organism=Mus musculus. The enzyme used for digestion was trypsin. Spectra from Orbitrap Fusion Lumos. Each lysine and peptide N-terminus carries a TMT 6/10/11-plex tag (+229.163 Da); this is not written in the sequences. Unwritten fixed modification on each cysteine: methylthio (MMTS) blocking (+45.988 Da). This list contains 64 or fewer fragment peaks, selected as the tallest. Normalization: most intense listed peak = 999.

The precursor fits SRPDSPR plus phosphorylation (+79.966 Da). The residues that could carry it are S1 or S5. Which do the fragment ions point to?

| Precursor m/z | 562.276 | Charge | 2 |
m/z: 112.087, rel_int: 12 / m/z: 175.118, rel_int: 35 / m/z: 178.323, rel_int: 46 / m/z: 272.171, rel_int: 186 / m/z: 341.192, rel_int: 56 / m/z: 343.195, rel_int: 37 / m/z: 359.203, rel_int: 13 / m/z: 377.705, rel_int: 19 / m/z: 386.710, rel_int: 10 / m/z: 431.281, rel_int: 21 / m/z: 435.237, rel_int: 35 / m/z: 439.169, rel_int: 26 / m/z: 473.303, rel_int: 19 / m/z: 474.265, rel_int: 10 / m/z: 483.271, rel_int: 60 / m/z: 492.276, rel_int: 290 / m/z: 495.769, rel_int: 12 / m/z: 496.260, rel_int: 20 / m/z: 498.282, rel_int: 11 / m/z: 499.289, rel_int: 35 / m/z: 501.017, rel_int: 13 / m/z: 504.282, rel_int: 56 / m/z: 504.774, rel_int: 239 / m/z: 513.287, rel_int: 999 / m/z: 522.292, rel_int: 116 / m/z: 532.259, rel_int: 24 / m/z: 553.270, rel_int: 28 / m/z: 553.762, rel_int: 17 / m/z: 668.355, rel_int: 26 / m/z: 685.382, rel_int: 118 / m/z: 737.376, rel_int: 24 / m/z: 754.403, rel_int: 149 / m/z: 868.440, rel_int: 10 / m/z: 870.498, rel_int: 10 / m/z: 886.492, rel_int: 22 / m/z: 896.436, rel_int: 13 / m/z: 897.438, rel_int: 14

The location is S5: SRPDS[+79.9663]PR. Agreement with b4 2+ at 343.195, y3 at 439.169 and b4 at 685.382 is found for S5 but not for S1.

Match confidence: near certain
Peak labels: [(112.087, "immonium R-NH3"), (175.118, "y1"), (272.171, "y2"), (341.192, "y3-H3PO4"), (343.195, "b4 2+"), (377.705, "b5-H3PO4 2+"), (439.169, "y3"), (473.303, "b2"), (513.287, "prec-H3PO4 2+"), (553.270, "prec-H2O 2+"), (553.762, "prec-NH3 2+"), (668.355, "b4-NH3"), (685.382, "b4"), (754.403, "b5-H3PO4")]